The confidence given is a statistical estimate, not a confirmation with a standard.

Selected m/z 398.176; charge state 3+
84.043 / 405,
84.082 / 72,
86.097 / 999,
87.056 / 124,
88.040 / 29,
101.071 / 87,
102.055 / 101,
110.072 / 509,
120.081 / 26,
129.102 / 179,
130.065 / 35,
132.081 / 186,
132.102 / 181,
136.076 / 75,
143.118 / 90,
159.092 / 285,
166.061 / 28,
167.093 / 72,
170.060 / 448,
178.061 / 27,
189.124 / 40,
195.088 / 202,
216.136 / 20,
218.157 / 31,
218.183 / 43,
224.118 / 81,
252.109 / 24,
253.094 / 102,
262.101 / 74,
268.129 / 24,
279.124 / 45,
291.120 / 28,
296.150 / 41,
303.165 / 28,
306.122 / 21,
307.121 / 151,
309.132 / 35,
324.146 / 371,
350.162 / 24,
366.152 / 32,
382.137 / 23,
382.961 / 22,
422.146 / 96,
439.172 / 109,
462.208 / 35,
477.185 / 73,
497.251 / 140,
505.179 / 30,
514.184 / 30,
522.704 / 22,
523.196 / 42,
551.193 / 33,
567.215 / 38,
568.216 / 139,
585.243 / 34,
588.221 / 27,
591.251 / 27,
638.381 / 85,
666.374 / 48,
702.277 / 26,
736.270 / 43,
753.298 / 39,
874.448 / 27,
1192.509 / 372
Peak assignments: 84.043 (Imm-E-H2O), 86.097 (Imm-L/I), 87.056 (Imm-N), 88.040 (Imm-D), 101.071 (Imm-Q), 102.055 (Imm-E), 110.072 (Imm-H), 132.102 (y1), 159.092 (Imm-W), 167.093 (int. GH-CO), 189.124 (y2), 195.088 (int. GH), 252.109 (int. HN), 253.094 (int. HD), 296.150 (a2), 303.165 (y3), 309.132 (int. GHN), 324.146 (b2), 366.152 (int. GHNG), 382.137 (int. HDE), 439.172 (b3), 497.251 (y5), 522.704 (b9-NH3^2+), 568.216 (b4), 736.270 (b6-NH3), 753.298 (b6), 1192.509 (precursor)
Call: WHDEQGHNGL - near certain, 99%
Molecular formula: C51H69N17O17; Monoisotopic mass: 1191.5057 Da; Explained intensity: 66%; Bond coverage: 8 of 9; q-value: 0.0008; Protein's organism: Homo sapiens; Neutral mass: 1191.506 Da

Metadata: The sample comes from Homo sapiens. Experimental condition: extract: MHC class I immunoprecipitated peptides. Digestion: none; peptides measured without protease treatment. The peptides were measured on orbitrap.